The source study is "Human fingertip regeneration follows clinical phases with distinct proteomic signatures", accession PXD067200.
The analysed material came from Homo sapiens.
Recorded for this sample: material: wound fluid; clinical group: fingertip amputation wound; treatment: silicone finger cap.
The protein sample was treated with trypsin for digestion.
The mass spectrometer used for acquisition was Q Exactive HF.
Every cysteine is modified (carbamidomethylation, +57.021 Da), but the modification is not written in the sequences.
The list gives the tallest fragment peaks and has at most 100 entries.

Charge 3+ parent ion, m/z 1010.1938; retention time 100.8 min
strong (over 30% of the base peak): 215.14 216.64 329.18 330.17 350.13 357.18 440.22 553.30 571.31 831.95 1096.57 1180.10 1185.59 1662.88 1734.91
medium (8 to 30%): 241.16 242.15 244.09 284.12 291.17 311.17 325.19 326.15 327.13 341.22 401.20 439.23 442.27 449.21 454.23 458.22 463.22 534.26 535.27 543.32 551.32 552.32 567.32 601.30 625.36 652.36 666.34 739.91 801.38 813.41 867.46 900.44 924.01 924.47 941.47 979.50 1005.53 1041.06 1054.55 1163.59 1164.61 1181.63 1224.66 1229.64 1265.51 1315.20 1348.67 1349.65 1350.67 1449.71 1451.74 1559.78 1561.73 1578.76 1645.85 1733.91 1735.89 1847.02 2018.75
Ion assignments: y3 at 291.17 | y4 at 454.23 | y5 at 601.30 | y7 at 801.38 | y8 at 900.44 | y10 at 1096.57 | y11 at 1224.66 | y15 at 1662.88 | y15++ at 831.95 | y16 at 1733.91 | y16++ at 867.46 | y17 at 1847.02 | y17++ at 924.01 | y18++ at 1005.53 | y19++ at 1041.06 | y21++ at 1180.10 | y22++ at 1229.64 | b2 at 215.14 | b3 at 330.17 | b4 at 401.20 | b5 at 458.22 | b6 at 571.31 | y15-NH3 at 1645.85 | b5-H2O at 440.22 | b6-H2O at 553.30 | b7-H2O at 652.36 | b13-H2O at 1348.67 | b15-H2O at 1559.78 | a6 at 543.32 | AGL internal at 242.15 | DAG internal at 244.09 | PNN internal at 326.15 | AGLV internal at 341.22 | YDA internal at 350.13 | LDAG internal at 357.18 | PNNL internal at 439.23 | VYDA internal at 449.21 | DAYL internal at 463.22 | PNNLK internal at 567.32 | y16 13C at 1734.91
Sequence: TLDAGLVYDAYLAPNNLKPVVAEFYGSK [99%]
Modified residues: none; Elemental formula: C141H214N32O42; Theoretical neutral mass: 3027.5593 Da; Precursor mass error: +0.1 ppm; Cleavages seen: 18 of 27; Protein: Serotransferrin (TF, P02787); Residues: 80-107; Organism: Homo sapiens; Neutral mass: 3027.560 Da; Termini: one end was not made by the enzyme